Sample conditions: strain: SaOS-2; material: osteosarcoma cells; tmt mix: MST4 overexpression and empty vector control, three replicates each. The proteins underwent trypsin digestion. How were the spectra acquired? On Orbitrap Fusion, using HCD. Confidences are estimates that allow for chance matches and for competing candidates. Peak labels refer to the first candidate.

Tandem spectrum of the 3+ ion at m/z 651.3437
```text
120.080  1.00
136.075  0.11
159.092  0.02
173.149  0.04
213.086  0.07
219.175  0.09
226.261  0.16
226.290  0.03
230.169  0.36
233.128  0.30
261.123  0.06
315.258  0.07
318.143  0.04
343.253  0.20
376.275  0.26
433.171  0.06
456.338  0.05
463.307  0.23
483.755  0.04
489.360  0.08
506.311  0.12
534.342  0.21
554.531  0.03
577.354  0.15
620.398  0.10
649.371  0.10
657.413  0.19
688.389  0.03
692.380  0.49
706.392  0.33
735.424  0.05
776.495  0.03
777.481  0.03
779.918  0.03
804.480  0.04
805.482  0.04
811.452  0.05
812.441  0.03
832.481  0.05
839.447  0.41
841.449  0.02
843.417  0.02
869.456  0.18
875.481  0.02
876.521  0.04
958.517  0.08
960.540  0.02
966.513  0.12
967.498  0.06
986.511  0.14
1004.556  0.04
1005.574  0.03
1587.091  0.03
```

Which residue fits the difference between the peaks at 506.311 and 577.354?
The gap equals 71.043 and corresponds to alanine (A), which has a residue mass of 71.037.

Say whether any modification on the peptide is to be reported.
Yes. Mods: a TMT 6/10/11-plex tag on the N-terminus, deamidation on N4 and a TMT 6/10/11-plex tag on K13.

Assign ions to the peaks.
376.275 y1, 463.307 y2, 534.342 y3, 649.371 y4, 706.392 y5, 869.456 y6, 966.513 y7, 483.755 y7^2, 343.253 b1, 506.311 b2, 577.354 b3, 692.380 b4, 839.447 b5, 986.511 b6, 315.258 a1, 811.452 a5, 958.517 a6, 233.128 PY-CO internal, 261.123 PY internal, 318.143 PYG internal, 433.171 PYGD internal, 120.080 imm F, 136.075 imm Y, 230.169 cleaved tag

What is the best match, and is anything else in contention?
[TMT6plex]-IYAN[Deamidated]FFPYGDASK[TMT6plex] (very high)

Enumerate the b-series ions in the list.
b1, b2, b3, b4, b5 and b6.

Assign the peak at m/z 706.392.
The peak at m/z 706.392 is assigned to y5, which represents the last 5 residues (GDASK), charge 1+.